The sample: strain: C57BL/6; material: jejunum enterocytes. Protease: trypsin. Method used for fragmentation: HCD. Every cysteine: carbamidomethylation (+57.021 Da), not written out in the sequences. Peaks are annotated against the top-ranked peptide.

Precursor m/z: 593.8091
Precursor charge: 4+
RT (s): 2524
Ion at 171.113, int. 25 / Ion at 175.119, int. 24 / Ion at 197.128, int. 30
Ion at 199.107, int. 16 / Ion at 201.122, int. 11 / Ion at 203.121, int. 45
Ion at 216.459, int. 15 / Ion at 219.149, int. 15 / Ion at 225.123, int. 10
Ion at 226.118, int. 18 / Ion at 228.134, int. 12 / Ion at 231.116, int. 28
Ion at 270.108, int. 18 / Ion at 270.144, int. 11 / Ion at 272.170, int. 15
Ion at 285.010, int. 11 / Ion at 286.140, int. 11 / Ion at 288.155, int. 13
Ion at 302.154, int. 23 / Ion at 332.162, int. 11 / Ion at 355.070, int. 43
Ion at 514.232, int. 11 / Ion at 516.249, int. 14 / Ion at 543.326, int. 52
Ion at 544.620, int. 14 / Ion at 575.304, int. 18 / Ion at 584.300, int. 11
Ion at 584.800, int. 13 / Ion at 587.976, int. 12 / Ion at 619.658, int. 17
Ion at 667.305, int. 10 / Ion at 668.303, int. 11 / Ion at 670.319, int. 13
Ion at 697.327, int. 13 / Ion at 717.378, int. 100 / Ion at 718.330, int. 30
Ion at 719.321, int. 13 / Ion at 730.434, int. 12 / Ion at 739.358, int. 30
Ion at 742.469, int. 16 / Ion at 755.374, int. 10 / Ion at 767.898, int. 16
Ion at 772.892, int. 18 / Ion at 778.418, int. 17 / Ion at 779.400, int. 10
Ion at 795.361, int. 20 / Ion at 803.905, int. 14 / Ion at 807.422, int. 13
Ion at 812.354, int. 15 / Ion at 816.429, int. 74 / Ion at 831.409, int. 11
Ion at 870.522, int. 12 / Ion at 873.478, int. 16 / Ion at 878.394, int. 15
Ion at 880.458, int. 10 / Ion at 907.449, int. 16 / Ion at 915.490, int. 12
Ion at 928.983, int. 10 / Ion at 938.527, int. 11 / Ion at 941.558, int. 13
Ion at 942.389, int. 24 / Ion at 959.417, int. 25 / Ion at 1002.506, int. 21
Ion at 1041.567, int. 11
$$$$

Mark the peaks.
175.119 is y1, 272.170 is y2, 870.522 is y8, 941.558 is y9, 717.378 is y13(2+), 767.898 is y14(2+), 816.429 is y15(2+), 544.620 is y15(3+), 880.458 is y17(2+), 928.983 is y18(2+), 619.658 is y18(3+), 231.116 is b2, 302.154 is b3, 516.249 is b5, 670.319 is b7, 807.422 is y15-H2O(2+), 203.121 is a2, 226.118 is PGA internal, 270.108 is DPG internal, 270.144 is APT internal, 286.140 is AVD internal

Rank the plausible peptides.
{"MVAVDPGAPTPEEHAQGAITKPR": 0.99}

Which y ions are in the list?
y1, y2, y8, y9, y13, y14, y15, y17 and y18.

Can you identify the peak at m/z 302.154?
That's b3 at m/z 302.154, in other words the first 3 residues (MVA), charge 1+.

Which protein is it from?
Inositol-trisphosphate 3-kinase C (Itpkc, Q7TS72), residues 509 to 531.